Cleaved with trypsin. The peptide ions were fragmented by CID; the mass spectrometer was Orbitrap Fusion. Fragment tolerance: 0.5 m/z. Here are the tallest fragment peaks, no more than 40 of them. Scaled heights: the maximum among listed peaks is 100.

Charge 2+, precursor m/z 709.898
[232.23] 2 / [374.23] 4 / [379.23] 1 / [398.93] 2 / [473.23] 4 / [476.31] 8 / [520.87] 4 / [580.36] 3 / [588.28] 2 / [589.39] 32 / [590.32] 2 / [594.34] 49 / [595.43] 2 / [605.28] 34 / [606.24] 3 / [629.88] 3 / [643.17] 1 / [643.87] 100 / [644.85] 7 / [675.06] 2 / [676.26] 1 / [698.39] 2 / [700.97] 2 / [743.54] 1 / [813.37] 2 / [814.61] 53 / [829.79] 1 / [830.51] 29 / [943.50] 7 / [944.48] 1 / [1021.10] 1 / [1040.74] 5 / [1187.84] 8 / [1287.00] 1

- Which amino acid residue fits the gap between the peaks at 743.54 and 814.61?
  With a residue mass of 71.04, alanine (A) matches the gap of 71.07.

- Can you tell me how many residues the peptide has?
  A total of 11 residues.

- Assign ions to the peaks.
  232.23 -> y2 | 379.23 -> y3 | 605.28 -> y5 | 830.51 -> y8 | 943.50 -> y9 | 476.31 -> b2 | 589.39 -> b3 | 743.54 -> b5 | 814.61 -> b6 | 1040.74 -> b8 | 1187.84 -> b9 | 588.28 -> y5-NH3 | 590.32 -> b3 iso1 | 606.24 -> y5 iso1 | 944.48 -> y9 iso1

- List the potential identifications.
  {"(tmt)-FVLPGAPEFVN": "99%"}

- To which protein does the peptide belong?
  pyruvate dehydrogenase (NADP(+)) (B0F472), residues 629 to 639 (other genes whose proteins hold it: 1).

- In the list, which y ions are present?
  y2, y3, y5, y8 and y9.

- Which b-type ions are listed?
  b2, b3, b5, b6, b8 and b9.

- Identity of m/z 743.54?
  The ion observed at m/z 743.54 is b5. It represents the first 5 residues (FVLPG), charge 1+.